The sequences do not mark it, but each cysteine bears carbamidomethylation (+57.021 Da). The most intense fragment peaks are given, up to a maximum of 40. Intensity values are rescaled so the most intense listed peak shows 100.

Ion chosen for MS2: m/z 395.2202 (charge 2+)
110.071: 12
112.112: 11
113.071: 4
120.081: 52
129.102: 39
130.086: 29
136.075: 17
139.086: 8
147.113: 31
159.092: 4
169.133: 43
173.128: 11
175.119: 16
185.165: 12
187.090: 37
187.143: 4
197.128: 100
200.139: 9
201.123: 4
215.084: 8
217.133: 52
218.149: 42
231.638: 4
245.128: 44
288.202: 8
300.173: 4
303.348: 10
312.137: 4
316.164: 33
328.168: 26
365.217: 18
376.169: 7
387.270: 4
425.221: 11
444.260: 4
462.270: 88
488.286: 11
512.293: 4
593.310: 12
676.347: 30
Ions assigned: 197.128 [b2], 462.270 [y4], 120.081 [F immonium], 217.133 [int(PF-28)], 245.128 [int(PF)], 169.133 [a2], 218.149 [y2], 129.102 [y1-18], 316.164 [int(PFA)], 147.113 [y1], 130.086 [y1-17], 328.168 [b3], 365.217 [y3], 593.310 [y5], 112.112 [a1], 425.221 [b4], 200.139 [y2-18], 376.169 [int(MPF)], 201.123 [y2-17], 444.260 [y4-18], 300.173 [a3], 231.638 [y4^2]
Best hit: (+26)-LGMPFAK, probability 80%; something else, probability 20%
Measured neutral mass: 788.426 Da

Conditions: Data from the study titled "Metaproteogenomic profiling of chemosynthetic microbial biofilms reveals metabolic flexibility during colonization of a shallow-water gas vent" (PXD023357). Proteins were cut into peptides with trypsin.